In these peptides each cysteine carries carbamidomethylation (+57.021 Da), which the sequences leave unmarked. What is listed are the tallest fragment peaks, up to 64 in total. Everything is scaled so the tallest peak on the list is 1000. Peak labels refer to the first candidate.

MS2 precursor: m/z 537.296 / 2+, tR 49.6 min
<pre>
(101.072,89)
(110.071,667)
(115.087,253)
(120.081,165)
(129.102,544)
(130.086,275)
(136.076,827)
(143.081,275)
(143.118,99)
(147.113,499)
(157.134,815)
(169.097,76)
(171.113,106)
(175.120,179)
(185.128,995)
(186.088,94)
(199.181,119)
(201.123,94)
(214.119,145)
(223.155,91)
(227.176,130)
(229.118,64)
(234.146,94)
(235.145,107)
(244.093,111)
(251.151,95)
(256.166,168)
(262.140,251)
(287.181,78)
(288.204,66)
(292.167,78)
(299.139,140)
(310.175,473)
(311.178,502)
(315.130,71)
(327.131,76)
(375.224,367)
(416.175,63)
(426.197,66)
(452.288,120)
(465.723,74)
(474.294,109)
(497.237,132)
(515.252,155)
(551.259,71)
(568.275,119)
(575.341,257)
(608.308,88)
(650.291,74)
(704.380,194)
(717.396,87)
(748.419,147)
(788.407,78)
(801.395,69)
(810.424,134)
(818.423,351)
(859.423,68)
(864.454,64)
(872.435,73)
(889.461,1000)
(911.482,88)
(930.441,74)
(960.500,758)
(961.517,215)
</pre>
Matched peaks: 147.113: y1 +K, 262.140: y2 +D, 375.224: y3 +I, 474.294: y4 +V, 575.341: y5 +T, 704.380: y6 +E, 818.423: y7 +N, 889.461: y8 +A, 960.500: y9 +A, 185.128: b2 +IA, 256.166: b3 +A, 129.102: y1-18, 130.086: y1-17, 801.395: y7-17, 872.435: y8-17, 157.134: a2, 115.087: AA-28 internal, 143.081: AA internal, 186.088: AN internal, 201.123: TV internal, 229.118: ID internal, 244.093: NE internal, 315.130: ANE internal, 416.175: ANET internal
Match: IAANETVIDK (prob. 0.99)
Elemental formula: C46H80N12O17 | Explained intensity: 55% | Bond coverage: 9 of 9 | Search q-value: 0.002 | Neutral mass: 1072.577 Da

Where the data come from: The enzyme used for digestion was trypsin. Peptides were fragmented with HCD.